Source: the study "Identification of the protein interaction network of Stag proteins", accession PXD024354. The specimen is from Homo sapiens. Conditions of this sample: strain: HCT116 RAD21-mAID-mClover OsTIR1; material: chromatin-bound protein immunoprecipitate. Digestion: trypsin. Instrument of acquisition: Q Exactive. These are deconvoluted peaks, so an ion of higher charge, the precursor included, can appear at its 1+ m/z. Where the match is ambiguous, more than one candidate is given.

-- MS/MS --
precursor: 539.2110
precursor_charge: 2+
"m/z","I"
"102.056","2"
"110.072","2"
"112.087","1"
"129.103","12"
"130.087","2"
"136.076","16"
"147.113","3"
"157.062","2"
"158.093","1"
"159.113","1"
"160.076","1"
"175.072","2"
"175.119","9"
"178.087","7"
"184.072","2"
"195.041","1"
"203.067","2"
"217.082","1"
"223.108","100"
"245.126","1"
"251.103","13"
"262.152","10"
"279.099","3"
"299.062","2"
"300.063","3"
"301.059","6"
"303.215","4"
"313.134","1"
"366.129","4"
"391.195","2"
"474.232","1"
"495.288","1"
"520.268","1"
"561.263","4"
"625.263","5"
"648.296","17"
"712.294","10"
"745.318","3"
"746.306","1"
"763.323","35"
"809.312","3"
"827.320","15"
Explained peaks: y1 175.119; y2 262.152; y3 391.195; y5 625.263; y5^2+ 313.134; y6 712.294; y7 827.320; b2 251.103; b3 366.129; y1-NH3 158.093; y2-NH3 245.126; y4-CH4SO 474.232; y5-CH4SO 561.263; y6-CH4SO 648.296; y7-CH4SO 763.323; y7-H2O 809.312; a2 223.108; internal-SS-H2O 157.062; internal-SS 175.072; internal-DS 203.067; internal-ES 217.082; internal-YD 279.099; imm E 102.056; imm R-NH3 112.087; imm Y 136.076
Sequences that fit:
1. SYDSSM[+15.9949]ESR (confidence 0.99)
Monoisotopic mass: 1076.4081 Da
Explained intensity: 83%
Bond coverage: 6 of 8
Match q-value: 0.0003
From protein: Pre-mRNA-splicing factor CWC22 homolog (CWC22, Q9HCG8)
Protein positions: 61-69
Taxon: Homo sapiens
Residues the ladder does not order: S1-Y2, S5-M6